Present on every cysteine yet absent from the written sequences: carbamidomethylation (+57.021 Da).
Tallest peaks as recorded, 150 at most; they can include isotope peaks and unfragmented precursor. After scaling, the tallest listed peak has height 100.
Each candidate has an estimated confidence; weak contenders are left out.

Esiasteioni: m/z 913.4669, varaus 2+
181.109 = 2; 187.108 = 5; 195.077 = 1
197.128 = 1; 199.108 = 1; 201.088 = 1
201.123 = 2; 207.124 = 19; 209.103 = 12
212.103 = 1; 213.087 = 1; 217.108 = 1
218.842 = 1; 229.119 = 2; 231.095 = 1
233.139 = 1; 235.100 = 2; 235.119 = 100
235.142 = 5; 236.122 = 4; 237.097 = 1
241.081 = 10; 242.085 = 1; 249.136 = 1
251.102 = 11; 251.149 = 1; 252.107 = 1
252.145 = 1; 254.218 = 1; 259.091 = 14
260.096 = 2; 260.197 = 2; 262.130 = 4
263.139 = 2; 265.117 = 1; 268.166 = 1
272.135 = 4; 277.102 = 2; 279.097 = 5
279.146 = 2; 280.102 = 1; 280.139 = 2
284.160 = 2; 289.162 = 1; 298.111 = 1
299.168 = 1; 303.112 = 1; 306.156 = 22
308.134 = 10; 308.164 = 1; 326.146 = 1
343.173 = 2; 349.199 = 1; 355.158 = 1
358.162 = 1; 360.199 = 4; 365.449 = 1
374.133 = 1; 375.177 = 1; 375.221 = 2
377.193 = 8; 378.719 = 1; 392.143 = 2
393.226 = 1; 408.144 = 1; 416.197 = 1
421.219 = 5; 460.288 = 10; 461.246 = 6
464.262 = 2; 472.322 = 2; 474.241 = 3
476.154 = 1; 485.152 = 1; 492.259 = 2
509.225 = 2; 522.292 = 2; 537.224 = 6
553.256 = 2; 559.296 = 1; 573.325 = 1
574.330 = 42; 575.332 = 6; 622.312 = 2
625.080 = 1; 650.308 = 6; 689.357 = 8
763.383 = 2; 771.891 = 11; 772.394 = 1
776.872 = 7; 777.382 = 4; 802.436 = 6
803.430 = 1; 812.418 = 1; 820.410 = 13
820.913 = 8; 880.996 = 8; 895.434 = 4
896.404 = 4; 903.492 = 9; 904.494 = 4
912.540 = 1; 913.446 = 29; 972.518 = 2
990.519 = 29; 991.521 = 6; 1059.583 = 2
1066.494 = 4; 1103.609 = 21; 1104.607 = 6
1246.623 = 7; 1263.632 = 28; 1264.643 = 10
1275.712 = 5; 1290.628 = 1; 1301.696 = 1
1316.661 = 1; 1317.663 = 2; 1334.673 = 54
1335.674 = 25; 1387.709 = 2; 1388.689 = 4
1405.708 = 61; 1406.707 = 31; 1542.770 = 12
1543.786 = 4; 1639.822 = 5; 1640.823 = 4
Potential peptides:
1) SVPHAACLSTLDLTANR	secure, 99%
Theoretical neutral mass: 1824.9152 Da
Explained intensity: 76%
Source protein: Leucine rich repeat protein (LMXM_28_1990, E9B018)
Protein's organism: Leishmania mexicana
Observed mass: 1824.919 Da
Stretches of unproven order: S1-V2, N16-R17
Matched peaks:
* 235.119 = int PH
* 1405.708 = y13
* 1334.673 = y12
* 574.330 = y5
* 1406.707 = y13 M+1
* 990.519 = y9
* 1263.632 = y11
* 1335.674 = y12 M+1
* 306.156 = int PHA
* 1103.609 = y10
* 207.124 = int PH-CO
* 820.410 = y15^2
* 209.103 = int HA
* 1542.770 = y14
* 771.891 = y14^2
* 1264.643 = y11 M+1
* 903.492 = y8
* 377.193 = int PHAA
* 689.357 = y6
* 820.913 = y15^2 M+1
* 1246.623 = y11-NH3
* 650.308 = int PHAACL
* 575.332 = y5 M+1
* 991.521 = y9 M+1
* 537.224 = int PHAAC
* 1104.607 = y10 M+1
* 802.436 = y7
* 461.246 = y4
* 187.108 = b2
* 1639.822 = y15
* 421.219 = b4
* 236.122 = int PH M+1
* 1388.689 = y13-NH3
* 1543.786 = y14 M+1
* 1640.823 = y15 M+1
* 904.494 = y8 M+1
* 360.199 = y3
* 272.135 = y2-NH3
* 474.241 = b5-H2O
* 201.123 = int LS
* 229.119 = int LD
* 280.139 = int HAA
* 492.259 = b5
* 181.109 = int HA-CO
* 1317.663 = y12-H2O M+1
* 763.383 = y14-NH3^2
* 1387.709 = y13-H2O
* 464.262 = a5
* 284.160 = b3
* 972.518 = y9-H2O
* 343.173 = y3-NH3
* 393.226 = a4
* 772.394 = y14^2 M+1
* 1316.661 = y12-H2O
* 197.128 = int VP
* 416.197 = int AACL
* 303.112 = int AAC
* 289.162 = y2

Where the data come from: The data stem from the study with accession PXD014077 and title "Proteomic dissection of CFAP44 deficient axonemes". Species of origin: Leishmania mexicana MHOM/GT/2001/U1103. Conditions of this sample: strain: MHOM/GT/2001/U1103 Cas9 T7; material: flagellar skeletons (axonemes) of promastigotes; genotype: parental (Cas9 T7); extract: detergent- and salt-insoluble flagellar skeleton fraction. The enzyme used for digestion was trypsin. Tandem mass spectra were obtained on Q Exactive by means of HCD fragmentation.